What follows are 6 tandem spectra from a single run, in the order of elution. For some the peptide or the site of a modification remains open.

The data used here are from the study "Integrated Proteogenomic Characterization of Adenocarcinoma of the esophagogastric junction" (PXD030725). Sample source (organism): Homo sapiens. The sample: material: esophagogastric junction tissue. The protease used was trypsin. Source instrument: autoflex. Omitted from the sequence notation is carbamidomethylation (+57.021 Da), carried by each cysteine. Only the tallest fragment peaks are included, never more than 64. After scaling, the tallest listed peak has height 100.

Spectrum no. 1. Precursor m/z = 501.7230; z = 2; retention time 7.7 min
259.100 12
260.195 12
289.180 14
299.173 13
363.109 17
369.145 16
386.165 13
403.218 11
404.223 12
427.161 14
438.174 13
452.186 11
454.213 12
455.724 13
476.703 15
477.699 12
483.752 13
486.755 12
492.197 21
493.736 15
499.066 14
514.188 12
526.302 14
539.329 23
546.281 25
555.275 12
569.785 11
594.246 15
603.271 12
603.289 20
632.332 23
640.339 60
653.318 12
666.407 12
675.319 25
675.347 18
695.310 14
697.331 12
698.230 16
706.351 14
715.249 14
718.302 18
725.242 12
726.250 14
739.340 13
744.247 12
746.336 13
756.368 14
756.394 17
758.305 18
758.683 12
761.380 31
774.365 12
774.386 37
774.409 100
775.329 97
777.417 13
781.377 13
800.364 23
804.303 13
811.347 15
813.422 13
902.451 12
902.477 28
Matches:
#1 W(ox)CNEHLK | low, 40%
Measured neutral mass: 1001.431 Da
Assignments: 260.195 y2; 363.109 b2; 526.302 y4; 640.339 y5; 725.242 b5-H2O; 800.364 y6

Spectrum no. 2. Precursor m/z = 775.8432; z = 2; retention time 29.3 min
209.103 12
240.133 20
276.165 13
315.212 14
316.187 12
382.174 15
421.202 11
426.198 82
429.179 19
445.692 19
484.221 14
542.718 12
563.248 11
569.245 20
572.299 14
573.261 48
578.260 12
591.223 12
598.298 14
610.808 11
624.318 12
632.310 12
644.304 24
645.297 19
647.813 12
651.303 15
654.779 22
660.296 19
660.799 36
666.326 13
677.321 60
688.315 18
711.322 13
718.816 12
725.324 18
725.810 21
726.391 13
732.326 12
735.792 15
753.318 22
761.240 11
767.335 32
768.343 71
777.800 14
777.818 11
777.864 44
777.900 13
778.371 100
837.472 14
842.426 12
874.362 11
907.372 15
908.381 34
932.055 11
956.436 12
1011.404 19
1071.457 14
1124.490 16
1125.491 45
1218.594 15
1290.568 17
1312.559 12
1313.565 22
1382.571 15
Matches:
#1 (+26)-AAAGEFADDPCSSVK | very low, 30%
Measured neutral mass: 1549.672 Da
Assignments: 240.133 b3; 316.187 y3-NH3; 426.198 b5; 563.248 y10^2; 573.261 b6; 644.304 b7; 660.296 y6-NH3; 677.321 y6; 718.816 y14-NH3^2; 767.335 precursor-NH3^2; 874.362 b9; 907.372 y8; 1125.491 y10; 1382.571 y13

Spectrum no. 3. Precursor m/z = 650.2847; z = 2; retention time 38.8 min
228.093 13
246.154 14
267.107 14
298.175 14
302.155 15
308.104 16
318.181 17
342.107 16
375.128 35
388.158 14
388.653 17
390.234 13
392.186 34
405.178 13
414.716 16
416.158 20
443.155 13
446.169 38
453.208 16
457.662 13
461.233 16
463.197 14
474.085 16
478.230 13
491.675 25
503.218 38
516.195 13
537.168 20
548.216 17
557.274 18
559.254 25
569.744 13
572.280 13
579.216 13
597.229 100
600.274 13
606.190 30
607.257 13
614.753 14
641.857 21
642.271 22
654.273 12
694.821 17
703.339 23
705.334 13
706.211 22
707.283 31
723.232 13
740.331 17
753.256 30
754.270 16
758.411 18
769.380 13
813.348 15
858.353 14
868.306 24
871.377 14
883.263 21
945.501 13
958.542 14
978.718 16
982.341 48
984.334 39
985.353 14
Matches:
#1 SLPYNQPGTCY | high, 98%
Modifications: only the fixed ones
Calculated mass: 1298.5601 Da
Share of listed intensity explained: 26%
Measured neutral mass: 1298.555 Da
Assignments: 298.175 b3; 342.107 y2; 416.158 PGTC internal; 443.155 y3; 461.233 b4; 503.218 PYNQ internal; 557.274 b5-H2O; 579.216 y5-H2O; 597.229 y5; 600.274 PYNQP internal; 703.339 b6; 707.283 y6-H2O; 985.353 y8-NH3

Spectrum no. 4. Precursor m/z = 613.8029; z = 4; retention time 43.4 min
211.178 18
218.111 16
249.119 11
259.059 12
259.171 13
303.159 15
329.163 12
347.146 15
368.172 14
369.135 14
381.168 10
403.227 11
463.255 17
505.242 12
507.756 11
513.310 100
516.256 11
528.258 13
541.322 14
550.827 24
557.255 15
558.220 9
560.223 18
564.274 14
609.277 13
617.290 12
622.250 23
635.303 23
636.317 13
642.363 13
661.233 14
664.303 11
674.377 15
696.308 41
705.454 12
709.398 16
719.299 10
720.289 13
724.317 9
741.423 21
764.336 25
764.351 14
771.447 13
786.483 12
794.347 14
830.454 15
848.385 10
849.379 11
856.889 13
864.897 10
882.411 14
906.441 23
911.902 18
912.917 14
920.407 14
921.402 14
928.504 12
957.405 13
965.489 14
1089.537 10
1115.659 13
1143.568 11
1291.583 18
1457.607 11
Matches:
#1 HVLACDPLPHEEEPSEVPQLR | fairly high, 85%
Modifications: only the fixed ones
Calculated mass: 2451.1853 Da
Share of listed intensity explained: 27%
Measured neutral mass: 2451.182 Da
Assignments: 463.255 y8^2; 513.310 y4; 516.256 y13^3; 635.303 b11^2; 696.308 b6; 719.299 PHEEEP internal; 741.423 y6; 764.351 b13^2; 906.441 b8; 911.902 b16-H2O^2

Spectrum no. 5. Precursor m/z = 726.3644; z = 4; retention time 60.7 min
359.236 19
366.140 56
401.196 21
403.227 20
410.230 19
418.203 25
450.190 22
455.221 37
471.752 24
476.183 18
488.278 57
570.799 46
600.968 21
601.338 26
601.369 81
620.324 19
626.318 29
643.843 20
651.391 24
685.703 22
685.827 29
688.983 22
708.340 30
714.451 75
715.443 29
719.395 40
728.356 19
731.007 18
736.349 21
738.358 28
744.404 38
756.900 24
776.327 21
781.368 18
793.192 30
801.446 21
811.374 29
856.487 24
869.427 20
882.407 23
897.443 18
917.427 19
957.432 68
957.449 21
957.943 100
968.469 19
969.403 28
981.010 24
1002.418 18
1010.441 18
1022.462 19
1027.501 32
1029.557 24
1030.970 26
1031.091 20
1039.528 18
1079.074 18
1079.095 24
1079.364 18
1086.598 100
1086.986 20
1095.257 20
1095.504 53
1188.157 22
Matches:
#1 IVEFHHN(deam)HIGQTPAESDFQLLEIAR | low, 60%
#2 IVEFHHNHIGQ(deam)TPAESDFQLLEIAR | very low, 20%
Measured neutral mass: 2901.428 Da
Assignments (first sequence): 359.236 y3; 488.278 y4; 601.369 y5; 626.318 b5; 714.451 y6; 897.443 y23^3; 957.449 b17^2; 1022.462 b18-NH3^2; 1030.970 b18^2; 1086.598 y9-H2O

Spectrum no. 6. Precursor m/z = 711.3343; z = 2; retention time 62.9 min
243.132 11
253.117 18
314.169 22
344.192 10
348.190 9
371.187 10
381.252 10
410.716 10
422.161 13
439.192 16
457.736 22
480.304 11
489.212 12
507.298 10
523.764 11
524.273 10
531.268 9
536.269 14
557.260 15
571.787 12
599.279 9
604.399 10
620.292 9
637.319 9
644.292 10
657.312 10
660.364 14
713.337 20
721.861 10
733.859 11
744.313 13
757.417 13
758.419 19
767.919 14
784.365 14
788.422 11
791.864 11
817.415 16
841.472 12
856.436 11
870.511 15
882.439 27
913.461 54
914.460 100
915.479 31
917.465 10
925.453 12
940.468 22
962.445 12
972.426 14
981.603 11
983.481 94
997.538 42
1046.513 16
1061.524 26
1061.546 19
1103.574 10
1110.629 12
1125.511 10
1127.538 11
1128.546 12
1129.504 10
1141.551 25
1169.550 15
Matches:
#1 ADDVRPEVTWSF | low, 55%
Measured neutral mass: 1420.654 Da
Assignments: 253.117 y2; 439.192 y3; 557.260 b5; 620.292 b11-NH3^2; 882.439 b8; 983.481 b9; 1141.551 a10; 1169.550 b10